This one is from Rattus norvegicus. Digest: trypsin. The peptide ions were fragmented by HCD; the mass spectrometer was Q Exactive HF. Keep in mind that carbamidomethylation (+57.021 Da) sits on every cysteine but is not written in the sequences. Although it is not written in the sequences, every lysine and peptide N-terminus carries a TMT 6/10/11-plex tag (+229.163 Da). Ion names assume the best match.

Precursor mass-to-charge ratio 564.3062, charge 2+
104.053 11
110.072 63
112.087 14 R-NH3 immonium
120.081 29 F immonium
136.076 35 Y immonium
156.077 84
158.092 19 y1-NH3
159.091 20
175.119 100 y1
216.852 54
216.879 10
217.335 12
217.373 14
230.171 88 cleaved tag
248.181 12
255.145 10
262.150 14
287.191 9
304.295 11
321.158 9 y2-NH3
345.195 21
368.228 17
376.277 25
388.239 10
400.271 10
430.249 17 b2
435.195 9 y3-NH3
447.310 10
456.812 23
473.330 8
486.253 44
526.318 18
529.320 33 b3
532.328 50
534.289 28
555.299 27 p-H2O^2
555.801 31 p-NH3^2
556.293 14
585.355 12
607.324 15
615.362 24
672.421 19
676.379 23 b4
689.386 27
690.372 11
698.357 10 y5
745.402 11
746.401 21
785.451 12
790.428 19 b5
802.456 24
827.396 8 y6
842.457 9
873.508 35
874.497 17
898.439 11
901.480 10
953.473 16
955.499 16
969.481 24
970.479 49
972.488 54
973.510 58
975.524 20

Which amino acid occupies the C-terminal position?
Arginine [R].

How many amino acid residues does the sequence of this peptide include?
Peptide length = 7 residues.

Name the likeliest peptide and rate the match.
AEVFNYR [99%]

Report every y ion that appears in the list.
y1, y5 and y6.

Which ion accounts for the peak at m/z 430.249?
That's b2 at m/z 430.249, in other words the first 2 residues (AE), charge 1+.

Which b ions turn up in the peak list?
b2, b3, b4 and b5.

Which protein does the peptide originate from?
Armadillo repeat containing, X-linked 2 (Armcx2, A0A8I5ZLU9), residues 721 to 727.